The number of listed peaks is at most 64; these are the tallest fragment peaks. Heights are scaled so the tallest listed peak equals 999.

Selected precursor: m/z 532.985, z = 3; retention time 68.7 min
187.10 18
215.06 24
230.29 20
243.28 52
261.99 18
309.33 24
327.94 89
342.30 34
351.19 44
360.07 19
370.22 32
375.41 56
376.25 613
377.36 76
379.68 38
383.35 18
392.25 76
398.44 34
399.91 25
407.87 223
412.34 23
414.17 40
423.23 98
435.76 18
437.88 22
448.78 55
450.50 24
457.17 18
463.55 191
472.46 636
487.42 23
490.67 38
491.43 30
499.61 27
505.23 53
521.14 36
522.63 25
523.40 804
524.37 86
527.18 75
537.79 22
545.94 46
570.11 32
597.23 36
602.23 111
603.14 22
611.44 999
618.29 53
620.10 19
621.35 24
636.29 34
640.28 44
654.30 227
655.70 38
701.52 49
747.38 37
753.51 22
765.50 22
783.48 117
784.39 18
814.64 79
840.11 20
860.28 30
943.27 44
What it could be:
1. K(tmt)ETLLEMFK(tmt) | probable
2. (tmt)-KETLLEMFK(tmt) | outside chance
The fragments leave the site open.
Mods: a TMT 6/10/11-plex tag on K1 and a TMT 6/10/11-plex tag on K9
Chemical formula: C68[13C]8H127N13[15N]2O19S
Calculated monoisotopic mass: 1595.9362 Da
Matched intensity: 75%
Bonds covered: 6 of 8
From protein: Threonine--tRNA ligase 1, cytoplasmic (Tars1, Q9D0R2)
Organism: Mus musculus
Precursor neutral mass: 1595.933 Da
Stretches of unproven order: K1-E2, T3-L4
Matched peaks, assuming the first: 611.44 = b8++, 523.40 = y2+, 472.46 = b6++, 376.25 = y1+, 654.30 = y3+, 407.87 = b5++, 463.55 = b6-H2O++, 783.48 = y4+, 602.23 = b8-H2O++, 327.94 = y3++, 524.37 = y2+ iso1, 814.64 = b5+, 377.36 = y1+ iso1, 392.25 = y4++, 448.78 = y5++, 701.52 = b4+, 487.42 = b2+, 784.39 = y4+ iso1

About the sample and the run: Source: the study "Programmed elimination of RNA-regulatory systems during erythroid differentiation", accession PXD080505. Organisms in this study: Homo sapiens and Mus musculus. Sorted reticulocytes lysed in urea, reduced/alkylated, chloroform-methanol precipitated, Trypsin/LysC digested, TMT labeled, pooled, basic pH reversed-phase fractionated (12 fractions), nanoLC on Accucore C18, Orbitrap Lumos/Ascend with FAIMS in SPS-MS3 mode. Sample details: material: sorted blood reticulocytes; method: TMT multiplexed, SPS-MS3 with FAIMS; fraction: BPRP fraction 01. Protein digestion was performed with trypsin. Method used for fragmentation: CID. The fragment scans are low resolution (about ±0.5 m/z).